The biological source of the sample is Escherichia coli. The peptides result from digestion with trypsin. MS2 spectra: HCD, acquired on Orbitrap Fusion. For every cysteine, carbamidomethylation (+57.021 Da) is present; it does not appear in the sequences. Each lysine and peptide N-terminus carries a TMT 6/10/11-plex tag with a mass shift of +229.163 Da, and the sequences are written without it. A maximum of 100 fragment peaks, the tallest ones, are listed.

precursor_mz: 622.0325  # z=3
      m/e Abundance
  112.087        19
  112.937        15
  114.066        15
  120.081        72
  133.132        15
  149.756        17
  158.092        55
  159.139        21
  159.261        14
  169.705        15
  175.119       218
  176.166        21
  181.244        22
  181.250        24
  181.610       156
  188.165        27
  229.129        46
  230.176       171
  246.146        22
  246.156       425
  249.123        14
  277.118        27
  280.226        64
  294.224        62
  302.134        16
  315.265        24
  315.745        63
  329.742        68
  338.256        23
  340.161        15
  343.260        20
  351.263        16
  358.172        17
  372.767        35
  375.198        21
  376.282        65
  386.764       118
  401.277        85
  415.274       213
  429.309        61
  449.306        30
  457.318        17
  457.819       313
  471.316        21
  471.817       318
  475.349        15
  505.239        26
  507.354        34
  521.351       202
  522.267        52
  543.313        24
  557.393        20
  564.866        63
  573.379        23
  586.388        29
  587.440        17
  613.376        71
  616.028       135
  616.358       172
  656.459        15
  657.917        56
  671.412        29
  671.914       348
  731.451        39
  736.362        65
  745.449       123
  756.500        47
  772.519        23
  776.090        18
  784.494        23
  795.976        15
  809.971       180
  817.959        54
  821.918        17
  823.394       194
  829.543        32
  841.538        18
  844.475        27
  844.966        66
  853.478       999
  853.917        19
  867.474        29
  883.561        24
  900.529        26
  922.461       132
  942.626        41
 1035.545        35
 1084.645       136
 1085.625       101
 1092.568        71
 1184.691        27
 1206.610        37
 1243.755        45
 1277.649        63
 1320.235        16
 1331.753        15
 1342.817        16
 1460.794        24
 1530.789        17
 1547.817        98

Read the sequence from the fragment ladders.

Taking the precursor at m/z 622.0325 with its charge of 3+, we get a neutral mass of 1863.076 Da.

With water plus a proton (19.018) as the starting point, the y ladder from the C-terminus reads:
y1 175.119: +156.101 = R
y2 246.156: +71.037 = A
y3 375.198: +129.042 = E
y4 522.267: +147.069 = F
y6 736.362: +214.095 = a gap consistent with D + V
y7 823.394: +87.032 = S
y8 922.461: +99.067 = V
y9 1035.545: +113.084 = L/I
y10 1092.568: +57.023 = G
y11 1206.610: +114.042 = N
y12 1277.649: +71.039 = A
Delta mass, final y ion to intact peptide (MH+): 586.43 = K(+229.16) with the terminal +229.16

b ions in order from the N-terminus, measured from a proton (1.007):
b1 587.440: +586.433 = K(+229.16) with the terminal +229.16
b3 772.519: +185.079 = a gap consistent with A + N, or G + Q
b4 829.543: +57.024 = G
b5 942.626: +113.083 = L/I
b(n) 1243.755: +301.129 = an unread stretch
b(n) 1342.817: +99.062 = V

Across the two ladders, b 1243.755 to the complement of y 736.362: 115.03 = D

KANGLVSDVFEAR, calculated mass 1863.062 Da, is the peptide that was matched. The steps do not tell L from I, so the letters chosen there are not shown by the ladders.

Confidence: confident, 99%
Interpreted peaks:
112.087	Imm-R-NH3
120.081	Imm-F
158.092	y1-NH3
175.119	y1
229.129	y2-NH3
246.156	y2
277.118	internal-FE
294.224	b1^2
329.742	b2^2
358.172	y3-NH3
375.198	y3
386.764	b3^2
415.274	b4^2
471.817	b5^2
505.239	y4-NH3
521.351	b6^2
522.267	y4
564.866	b7^2
587.440	b1
613.376	b8-H2O^2
616.028	precursor-H2O^3
616.358	precursor-NH3^3
671.914	b9^2
736.362	y6
745.449	b10^2
772.519	b3
809.971	b11^2
823.394	y7
829.543	b4
922.461	y8
942.626	b5
1035.545	y9
1092.568	y10
1206.610	y11
1243.755	b8
1277.649	y12
1342.817	b9